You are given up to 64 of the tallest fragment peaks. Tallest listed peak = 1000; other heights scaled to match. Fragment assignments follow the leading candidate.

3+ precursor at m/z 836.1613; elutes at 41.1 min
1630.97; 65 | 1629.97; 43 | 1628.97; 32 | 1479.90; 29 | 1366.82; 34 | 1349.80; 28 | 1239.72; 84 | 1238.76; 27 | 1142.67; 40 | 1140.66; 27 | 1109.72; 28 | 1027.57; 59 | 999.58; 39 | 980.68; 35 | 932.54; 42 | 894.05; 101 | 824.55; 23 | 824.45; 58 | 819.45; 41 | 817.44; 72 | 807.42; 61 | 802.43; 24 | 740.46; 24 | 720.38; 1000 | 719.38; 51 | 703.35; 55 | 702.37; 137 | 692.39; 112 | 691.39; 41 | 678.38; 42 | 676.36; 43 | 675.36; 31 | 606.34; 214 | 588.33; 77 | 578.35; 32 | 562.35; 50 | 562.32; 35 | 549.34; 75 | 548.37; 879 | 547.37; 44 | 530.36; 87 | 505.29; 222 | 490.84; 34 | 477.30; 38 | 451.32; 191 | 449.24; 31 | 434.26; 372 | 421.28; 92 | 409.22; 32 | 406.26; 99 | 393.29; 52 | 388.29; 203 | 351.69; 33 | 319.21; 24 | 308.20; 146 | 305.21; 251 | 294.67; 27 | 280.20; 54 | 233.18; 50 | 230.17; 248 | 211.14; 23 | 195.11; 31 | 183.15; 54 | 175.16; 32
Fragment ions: 451.32 -> y1 +K[+304.2071], 548.37 -> y2 +P, 980.68 -> y3 +K[+304.2071], 490.84 -> y3^2+, 1109.72 -> y4 +E, 1238.76 -> y5 +E, 1366.82 -> y6 +Q, 1479.90 -> y7 +I, 740.46 -> y7^2+, 894.05 -> y10^2+ +PPI, 434.26 -> b1 +[+304.2071]-E, 505.29 -> b2 +A, 606.34 -> b3 +T, 720.38 -> b4 +N, 817.44 -> b5 +P, 1027.57 -> b7 +PI, 1140.66 -> b8 +I, 530.36 -> y2-H2O, 1349.80 -> y6-NH3, 588.33 -> b3-H2O, 702.37 -> b4-H2O, 703.35 -> b4-NH3, 406.26 -> a1, 477.30 -> a2, 578.35 -> a3, 692.39 -> a4, 999.58 -> a7, 183.15 -> int(PI-CO), 195.11 -> int(PP), 211.14 -> int(PI), 308.20 -> int(PPI), 421.28 -> int(PPII), 549.34 -> int(PPIIQ), 562.35 -> int(EK[+304.2071]), 678.38 -> int(PPIIQE), 691.39 -> int(EEK[+304.2071]), 819.45 -> int(QEEK[+304.2071]), 305.21 -> whole tag
Candidate: [+304.2071]-EATNPPIIQEEK[+304.2071]PK[+304.2071]
Match probability: 99%
PTMs: a TMTpro tag on the N-terminus, a TMTpro tag on K12 and a TMTpro tag on K14; Molecular formula: C94[13C]21H191N21[15N]6O33; Monoisotopic mass: 2505.4624 Da; Precursor error: -0.1 ppm; Intensity explained: 77%; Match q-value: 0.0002; Protein: Protein disulfide-isomerase A3 (Pdia3, P11598); Residues: 483-496; Order not shown by the fragments: P6-I7

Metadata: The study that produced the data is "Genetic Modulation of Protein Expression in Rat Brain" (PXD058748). The sample material stems from Rattus norvegicus. Conditions of this sample: material: whole brain. The sample was digested using trypsin. MS2 spectra: HCD, acquired on Orbitrap Fusion.